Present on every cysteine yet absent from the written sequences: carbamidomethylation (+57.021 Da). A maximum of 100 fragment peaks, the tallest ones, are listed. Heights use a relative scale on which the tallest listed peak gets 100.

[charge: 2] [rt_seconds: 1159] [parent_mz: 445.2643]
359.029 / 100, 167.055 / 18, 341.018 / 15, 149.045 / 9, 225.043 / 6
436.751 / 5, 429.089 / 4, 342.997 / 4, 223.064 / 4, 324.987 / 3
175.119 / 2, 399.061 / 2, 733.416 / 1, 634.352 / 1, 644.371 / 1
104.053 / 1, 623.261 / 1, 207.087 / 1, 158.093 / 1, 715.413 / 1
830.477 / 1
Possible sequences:
* RVISSTAR 90%
Modified residues: none | Elemental formula: C36H68N14O12 | Error: -0.1 ppm | Matched intensity: 7% | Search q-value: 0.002 | Observed mass: 888.514 Da
Peak labels: 436.751 precursor-17^2 | 175.119 y1 | 733.416 y7 | 634.352 y6 | 644.371 b6 | 158.093 y1-17 | 715.413 b7

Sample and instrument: Source organism: Saccharomyces cerevisiae. Experimental condition: material: mitochondria. The proteins were cleaved with trypsin. The instrument used was Orbitrap Exploris 480.